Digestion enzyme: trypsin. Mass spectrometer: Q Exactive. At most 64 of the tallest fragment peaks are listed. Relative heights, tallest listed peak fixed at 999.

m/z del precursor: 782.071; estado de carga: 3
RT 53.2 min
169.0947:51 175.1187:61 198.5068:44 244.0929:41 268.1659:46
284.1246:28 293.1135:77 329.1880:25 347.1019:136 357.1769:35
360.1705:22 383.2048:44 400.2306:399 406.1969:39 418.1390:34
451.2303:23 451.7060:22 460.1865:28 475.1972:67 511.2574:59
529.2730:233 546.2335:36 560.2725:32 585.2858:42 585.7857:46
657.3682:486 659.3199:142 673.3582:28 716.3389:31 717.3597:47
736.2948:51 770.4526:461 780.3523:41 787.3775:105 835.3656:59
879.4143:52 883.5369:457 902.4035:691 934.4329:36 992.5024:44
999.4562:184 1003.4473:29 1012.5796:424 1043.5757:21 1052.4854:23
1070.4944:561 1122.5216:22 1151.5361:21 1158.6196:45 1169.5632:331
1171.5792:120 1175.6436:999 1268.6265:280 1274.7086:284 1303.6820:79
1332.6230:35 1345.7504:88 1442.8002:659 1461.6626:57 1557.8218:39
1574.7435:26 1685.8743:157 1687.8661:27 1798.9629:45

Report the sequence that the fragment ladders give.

The neutral mass is 2343.191 Da for the 3+ precursor at m/z 782.071.

y ladder, starting at 19.018 for water plus a proton, read from the C-terminus:
y1 175.1187: +156.1009 = R
y3 400.2306: +225.1119 = a gap that fits P + Q (order open)
y4 529.2730: +129.0424 = E
y5 657.3682: +128.0952 = K
y6 770.4526: +113.0844 = L/I
y7 883.5369: +113.0843 = L/I
y8 1012.5796: +129.0427 = E
y9 1175.6436: +163.0640 = Y
y10 1274.7086: +99.0650 = V
y11 1345.7504: +71.0418 = A
y12 1442.8002: +97.0498 = P
y13 1557.8218: +115.0216 = D
y? 1685.8743: +128.0525 = a gap that fits Q, or A + G (order open)
y? 1798.9629: +113.0886 = L/I
Intact peptide (MH+) less the final y ion: 545.24 = residues not identified by this step

For the b series, read from the N-terminus and start from a proton (1.007):
b? 360.1705: +359.1632 = residues not identified by this step
b? 475.1972: +115.0267 = D
b? 546.2335: +71.0363 = A
b? 659.3199: +113.0864 = L/I
b? 716.3389: +57.0190 = G
b? 787.3775: +71.0386 = A
b? 902.4035: +115.0260 = D
b? 999.4562: +97.0527 = P
b? 1070.4944: +71.0382 = A
b? 1169.5632: +99.0688 = V
b? 1332.6230: +163.0598 = Y
b? 1461.6626: +129.0396 = E
b? 1574.7435: +113.0809 = L/I

From these steps alone: [gap 359.1632]DALGADPAVYELLKE[gap 225.1119]R. L = Leu or Ile.

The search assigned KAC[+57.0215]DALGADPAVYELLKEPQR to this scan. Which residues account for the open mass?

- KAC[+57.0215]: calculated 359.163, observed 359.1632
- PQ: calculated 225.111, observed 225.1119
Calculated mass 2343.189 Da; observed 2343.191 Da.

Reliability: confident
Matched peaks: y(1) 175.1187, int(GAD) 244.0929, int(PAV) 268.1659, int(ADP) 284.1246, int(YE) 293.1135, y(5)^2+ 329.1880, int(AC[+57.0215]D) 347.1019, int(DALG) 357.1769, b(3) 360.1705, y(3)-NH3 383.2048, y(3) 400.2306, int(YEL) 406.1969, int(AC[+57.0215]DA) 418.1390, b(9)^2+ 451.7060, int(C[+57.0215]DAL) 460.1865, b(4) 475.1972, y(4)-H2O 511.2574, y(4) 529.2730, b(5) 546.2335, int(PAVYE) 560.2725, b(12)^2+ 585.2858, b(12)^2+ M+1 585.7857, y(5) 657.3682, b(6) 659.3199, int(PAVYEL) 673.3582, b(7) 716.3389, y(6) 770.4526, b(8) 787.3775, y(7) 883.5369, b(9) 902.4035, b(10) 999.4562, y(8) 1012.5796, b(11)-H2O 1052.4854, b(11) 1070.4944, y(9)-NH3 1158.6196, b(12) 1169.5632, y(9) 1175.6436, y(10) 1274.7086, b(13) 1332.6230, y(11) 1345.7504, y(12) 1442.8002, b(14) 1461.6626, y(13) 1557.8218, b(15) 1574.7435, y(15) 1685.8743, y(16) 1798.9629